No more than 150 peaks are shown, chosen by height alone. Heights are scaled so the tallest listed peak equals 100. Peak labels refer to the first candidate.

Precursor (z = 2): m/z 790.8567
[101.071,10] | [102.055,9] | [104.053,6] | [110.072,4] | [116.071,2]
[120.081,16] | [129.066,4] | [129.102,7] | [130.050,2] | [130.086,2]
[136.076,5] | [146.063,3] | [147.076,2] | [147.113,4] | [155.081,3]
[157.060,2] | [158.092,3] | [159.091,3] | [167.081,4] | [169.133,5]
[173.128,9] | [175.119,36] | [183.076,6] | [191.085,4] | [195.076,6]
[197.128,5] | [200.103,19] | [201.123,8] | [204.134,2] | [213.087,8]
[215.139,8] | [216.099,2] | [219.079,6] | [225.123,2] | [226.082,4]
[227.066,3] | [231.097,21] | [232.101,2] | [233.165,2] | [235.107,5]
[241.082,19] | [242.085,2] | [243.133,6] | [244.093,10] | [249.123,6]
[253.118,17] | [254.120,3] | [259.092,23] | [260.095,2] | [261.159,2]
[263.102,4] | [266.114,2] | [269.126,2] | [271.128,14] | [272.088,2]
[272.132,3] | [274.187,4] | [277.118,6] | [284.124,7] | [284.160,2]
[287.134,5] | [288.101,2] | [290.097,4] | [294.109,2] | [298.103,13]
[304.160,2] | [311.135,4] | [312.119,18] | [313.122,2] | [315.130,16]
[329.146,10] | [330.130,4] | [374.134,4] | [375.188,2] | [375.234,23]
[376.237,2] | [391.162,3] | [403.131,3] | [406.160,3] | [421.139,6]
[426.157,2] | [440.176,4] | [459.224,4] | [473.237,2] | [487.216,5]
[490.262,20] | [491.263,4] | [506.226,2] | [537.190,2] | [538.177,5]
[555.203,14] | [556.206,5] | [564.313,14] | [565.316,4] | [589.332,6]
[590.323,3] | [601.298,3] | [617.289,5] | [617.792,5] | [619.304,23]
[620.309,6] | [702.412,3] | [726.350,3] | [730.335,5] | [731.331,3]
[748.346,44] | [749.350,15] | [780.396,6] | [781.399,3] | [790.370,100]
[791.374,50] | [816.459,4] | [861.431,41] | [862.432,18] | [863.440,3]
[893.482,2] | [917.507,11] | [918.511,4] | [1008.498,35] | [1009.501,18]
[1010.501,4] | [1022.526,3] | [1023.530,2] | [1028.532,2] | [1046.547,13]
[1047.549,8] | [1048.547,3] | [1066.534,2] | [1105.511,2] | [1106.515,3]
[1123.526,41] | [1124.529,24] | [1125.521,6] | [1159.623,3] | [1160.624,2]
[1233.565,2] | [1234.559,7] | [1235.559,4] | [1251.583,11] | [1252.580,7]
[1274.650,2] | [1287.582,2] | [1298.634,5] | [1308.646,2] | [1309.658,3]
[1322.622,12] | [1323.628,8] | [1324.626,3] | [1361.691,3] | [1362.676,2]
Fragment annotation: 101.07: Imm-Q | 102.06: a1 | 120.08: Imm-F | 158.09: y1-NH3 | 173.13: internal TV-CO | 175.12: y1 | 200.10: internal AQ | 201.12: internal TV | 215.14: internal LE-CO | 216.10: internal QD-CO | 225.12: internal LE-H2O | 231.10: a2 | 232.10: a2 13C | 233.17: internal FL-CO | 235.11: internal DF-CO | 241.08: b2-H2O | 242.09: b2-H2O 13C | 243.13: internal LE | 244.09: internal QD | 259.09: b2 | 260.10: b2 13C | 261.16: internal FL | 263.10: internal DF | 274.19: y2 | 311.14: internal EAQ-H2O | 312.12: b3-H2O | 313.12: b3-H2O 13C | 315.13: internal AQD | 329.15: internal EAQ | 330.13: b3 | 375.23: y3 | 376.24: y3 13C | 391.16: internal QDF | 440.18: b4-H2O | 473.24: y4-NH3 | 490.26: y4 | 491.26: y4 13C | 555.20: b5-H2O | 556.21: b5-H2O 13C | 601.30: y5-H2O | 617.29: y10-H2O²⁺ | 617.79: y10-H2O²⁺ 13C | 619.30: y5 | 620.31: y5 13C | 730.34: y6-H2O | 748.35: y6 | 749.35: y6 13C | 861.43: y7 | 862.43: y7 13C | 863.44: y7 13C2 | 1008.50: y8 | 1009.50: y8 13C | 1010.50: y8 13C2 | 1105.51: y9-H2O | 1106.52: y9-H2O 13C | 1123.53: y9 | 1124.53: y9 13C | 1233.57: y10-H2O | 1234.56: y10-NH3 | 1235.56: y10-NH3 13C | 1251.58: y10 | 1252.58: y10 13C | 1322.62: y11 | 1323.63: y11 13C | 1324.63: y11 13C2
Assignment: EEAQDFLEEDTVR 99%
Molecular formula: C66H101N17O28
Calculated mass: 1579.7002 Da
Mass error: -0.9 ppm
Intensity explained: 58%
Bonds covered: 11 of 12
Observed mass: 1579.699 Da
Stretches of unproven order: none

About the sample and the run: Sample from Drosophila melanogaster. Enzyme: trypsin. Peptides were fragmented with HCD and the spectra were recorded on Q Exactive.